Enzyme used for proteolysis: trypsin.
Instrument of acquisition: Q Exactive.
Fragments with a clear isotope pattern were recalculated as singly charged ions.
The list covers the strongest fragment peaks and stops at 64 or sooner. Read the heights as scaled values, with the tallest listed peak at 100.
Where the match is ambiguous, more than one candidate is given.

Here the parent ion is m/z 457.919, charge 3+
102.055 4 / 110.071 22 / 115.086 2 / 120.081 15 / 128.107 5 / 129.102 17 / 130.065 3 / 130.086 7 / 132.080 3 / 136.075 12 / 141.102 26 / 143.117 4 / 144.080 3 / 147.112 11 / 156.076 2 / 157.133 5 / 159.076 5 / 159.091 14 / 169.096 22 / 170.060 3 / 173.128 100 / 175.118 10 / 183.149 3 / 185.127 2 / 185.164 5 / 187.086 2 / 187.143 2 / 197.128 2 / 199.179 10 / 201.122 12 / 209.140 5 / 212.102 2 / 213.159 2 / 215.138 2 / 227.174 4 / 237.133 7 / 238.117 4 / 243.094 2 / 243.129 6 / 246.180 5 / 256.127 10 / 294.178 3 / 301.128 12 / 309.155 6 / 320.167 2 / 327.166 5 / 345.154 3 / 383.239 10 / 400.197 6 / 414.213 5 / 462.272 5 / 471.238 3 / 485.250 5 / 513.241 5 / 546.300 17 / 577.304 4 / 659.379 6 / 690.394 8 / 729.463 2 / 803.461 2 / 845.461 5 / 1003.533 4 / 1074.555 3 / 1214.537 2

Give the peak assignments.
y1 +K 147.112
y2 +V 246.180
y3 +H 383.239
y4 +Y 546.300
y5 +I 659.379
y6 +W 845.461
y8 +SA 1003.533
b2 +SL 201.122
y1-H2O 129.102
y1-NH3 130.086
y10-H2O++ 577.304
a2 173.128
int(PA-CO) 141.102
int(AS) 159.076
int(PA) 169.096
int(HV-CO) 209.140
int(HV) 237.133
int(PAS-H2O) 238.117
int(PAS) 256.127
int(YH) 301.128
int(PASA) 327.166
int(SAW) 345.154
int(YHV) 400.197
int(IYH) 414.213
int(PASAW) 513.241
immonium H 110.071
immonium Y 136.075
immonium W 159.091

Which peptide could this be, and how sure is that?
SLPASAWIYHVK
Posterior probability: 99%

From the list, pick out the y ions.
y1, y2, y3, y4, y5, y6 and y8.

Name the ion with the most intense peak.
m/z 173.128 is a2: the first 2 residues (SL), charge 1+, minus CO.